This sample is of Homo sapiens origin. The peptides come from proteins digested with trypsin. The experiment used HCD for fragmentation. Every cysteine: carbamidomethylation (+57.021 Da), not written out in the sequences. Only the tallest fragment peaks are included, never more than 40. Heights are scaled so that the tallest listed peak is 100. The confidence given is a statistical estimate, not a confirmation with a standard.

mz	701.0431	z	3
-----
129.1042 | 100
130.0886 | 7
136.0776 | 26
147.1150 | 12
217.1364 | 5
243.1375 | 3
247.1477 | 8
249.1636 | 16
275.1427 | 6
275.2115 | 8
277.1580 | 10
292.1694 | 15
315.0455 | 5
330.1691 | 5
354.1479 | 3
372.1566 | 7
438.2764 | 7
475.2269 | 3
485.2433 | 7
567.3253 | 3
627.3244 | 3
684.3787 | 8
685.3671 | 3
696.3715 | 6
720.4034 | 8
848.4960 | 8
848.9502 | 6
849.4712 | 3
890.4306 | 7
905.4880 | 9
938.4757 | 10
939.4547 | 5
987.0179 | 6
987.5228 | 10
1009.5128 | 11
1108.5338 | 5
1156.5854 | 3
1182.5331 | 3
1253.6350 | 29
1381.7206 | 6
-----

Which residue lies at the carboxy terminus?
Lysine, i.e. K.

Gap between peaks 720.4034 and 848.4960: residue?
Gap of 128.0926 observed, consistent with residue mass 128.0950 for lysine (K).

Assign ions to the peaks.
147.1150 -> y1 | 275.2115 -> y2 | 438.2764 -> y3 | 567.3253 -> y4 | 696.3715 -> y5 | 938.4757 -> y7 | 1009.5128 -> y8 | 1156.5854 -> y9 | 1253.6350 -> y10 | 627.3244 -> y10++ | 1381.7206 -> y11 | 848.9502 -> y14++ | 905.4880 -> y15++ | 987.0179 -> y16++ | 292.1694 -> b2 | 720.4034 -> b6 | 848.4960 -> b7 | 129.1042 -> y1-H2O | 130.0886 -> y1-NH3 | 275.1427 -> b2-NH3 | 243.1375 -> internal LE | 249.1636 -> internal YL-CO | 277.1580 -> internal YL | 330.1691 -> internal LES | 354.1479 -> internal NQE-H2O | 372.1566 -> internal NQE | 136.0776 -> immonium Y | 987.5228 -> y16++ isotope

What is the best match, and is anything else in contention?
{"KYLESVKPFANQEEYKK": "99%"}

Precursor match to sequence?
m/z (calc) = 701.0370; error = +8.7 ppm.